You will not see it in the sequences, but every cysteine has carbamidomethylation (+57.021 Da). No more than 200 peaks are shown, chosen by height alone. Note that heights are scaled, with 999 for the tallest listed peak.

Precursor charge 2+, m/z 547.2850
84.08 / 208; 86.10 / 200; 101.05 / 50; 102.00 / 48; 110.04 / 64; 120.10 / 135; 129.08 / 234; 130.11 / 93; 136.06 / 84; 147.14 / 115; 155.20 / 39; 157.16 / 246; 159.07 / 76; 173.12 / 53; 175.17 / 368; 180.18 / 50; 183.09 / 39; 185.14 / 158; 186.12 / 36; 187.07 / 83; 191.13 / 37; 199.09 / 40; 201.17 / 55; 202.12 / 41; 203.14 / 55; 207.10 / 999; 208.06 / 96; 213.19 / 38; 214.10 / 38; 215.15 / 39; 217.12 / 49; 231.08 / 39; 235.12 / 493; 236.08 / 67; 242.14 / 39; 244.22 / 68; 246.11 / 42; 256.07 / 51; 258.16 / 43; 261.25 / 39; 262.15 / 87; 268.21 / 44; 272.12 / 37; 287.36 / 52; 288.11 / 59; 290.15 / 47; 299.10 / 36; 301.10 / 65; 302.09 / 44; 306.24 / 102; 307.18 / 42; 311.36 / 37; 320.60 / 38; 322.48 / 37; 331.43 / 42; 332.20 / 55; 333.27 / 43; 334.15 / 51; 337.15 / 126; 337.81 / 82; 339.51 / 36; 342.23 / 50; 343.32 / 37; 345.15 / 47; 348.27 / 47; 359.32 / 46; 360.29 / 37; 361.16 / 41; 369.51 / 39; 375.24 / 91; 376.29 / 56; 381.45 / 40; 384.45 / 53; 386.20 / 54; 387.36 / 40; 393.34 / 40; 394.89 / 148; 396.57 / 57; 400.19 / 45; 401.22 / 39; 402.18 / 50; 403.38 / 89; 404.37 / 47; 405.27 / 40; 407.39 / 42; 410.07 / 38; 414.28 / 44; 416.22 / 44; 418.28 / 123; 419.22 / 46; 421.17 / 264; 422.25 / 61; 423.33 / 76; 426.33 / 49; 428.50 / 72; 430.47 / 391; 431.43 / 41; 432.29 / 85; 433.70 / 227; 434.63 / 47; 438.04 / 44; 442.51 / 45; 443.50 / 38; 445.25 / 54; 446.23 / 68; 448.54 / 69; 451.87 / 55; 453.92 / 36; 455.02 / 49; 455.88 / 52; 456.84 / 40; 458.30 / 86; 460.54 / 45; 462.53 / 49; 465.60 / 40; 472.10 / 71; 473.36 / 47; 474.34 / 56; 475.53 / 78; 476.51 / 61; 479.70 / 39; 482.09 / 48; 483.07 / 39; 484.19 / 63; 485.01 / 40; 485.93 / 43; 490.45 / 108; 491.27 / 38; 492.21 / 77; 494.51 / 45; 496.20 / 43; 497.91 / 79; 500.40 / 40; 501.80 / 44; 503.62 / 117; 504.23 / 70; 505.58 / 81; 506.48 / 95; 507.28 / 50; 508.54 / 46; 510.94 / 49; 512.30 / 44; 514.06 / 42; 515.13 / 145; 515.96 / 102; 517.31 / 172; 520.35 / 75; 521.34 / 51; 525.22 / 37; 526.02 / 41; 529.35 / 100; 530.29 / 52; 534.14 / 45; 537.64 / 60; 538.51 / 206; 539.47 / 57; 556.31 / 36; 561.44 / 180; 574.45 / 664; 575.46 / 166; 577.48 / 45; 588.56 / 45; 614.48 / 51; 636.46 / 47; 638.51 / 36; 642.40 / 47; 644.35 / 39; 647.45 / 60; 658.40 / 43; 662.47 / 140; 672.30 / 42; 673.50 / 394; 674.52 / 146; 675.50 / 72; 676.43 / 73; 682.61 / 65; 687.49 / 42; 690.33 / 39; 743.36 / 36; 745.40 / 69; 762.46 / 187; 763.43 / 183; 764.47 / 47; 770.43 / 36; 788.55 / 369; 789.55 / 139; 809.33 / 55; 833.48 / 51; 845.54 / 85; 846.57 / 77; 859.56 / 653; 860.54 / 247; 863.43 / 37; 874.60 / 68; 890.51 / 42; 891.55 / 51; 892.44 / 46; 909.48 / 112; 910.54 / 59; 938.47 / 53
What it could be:
#1 SFADVGVKDR: 99%
Calculated mass: 1092.5564 Da
Matched intensity: 38%
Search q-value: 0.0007
Measured neutral mass: 1092.555 Da
Residues the ladder does not order: S1-F2
Interpreted peaks:
* 120.10 = F immonium
* 157.16 = y1-H2O
* 175.17 = y1
* 207.10 = a2
* 235.12 = b2
* 290.15 = y2
* 306.24 = b3
* 394.89 = y7++
* 418.28 = y3
* 419.22 = y3 iso1
* 421.17 = b4
* 422.25 = b4 iso1
* 430.47 = y8++
* 517.31 = y4
* 520.35 = b5
* 538.51 = precursor-H2O++
* 574.45 = y5
* 575.46 = y5 iso1
* 673.50 = y6
* 674.52 = y6 iso1
* 676.43 = b7
* 788.55 = y7
* 789.55 = y7 iso1
* 859.56 = y8
* 860.54 = y8 iso1

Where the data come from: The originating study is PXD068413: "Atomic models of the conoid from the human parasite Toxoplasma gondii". The sample derives from Toxoplasma gondii. enzyme=trypsin. Acquisition instrument: Orbitrap Eclipse. The fragment scans are low resolution (about ±0.5 m/z).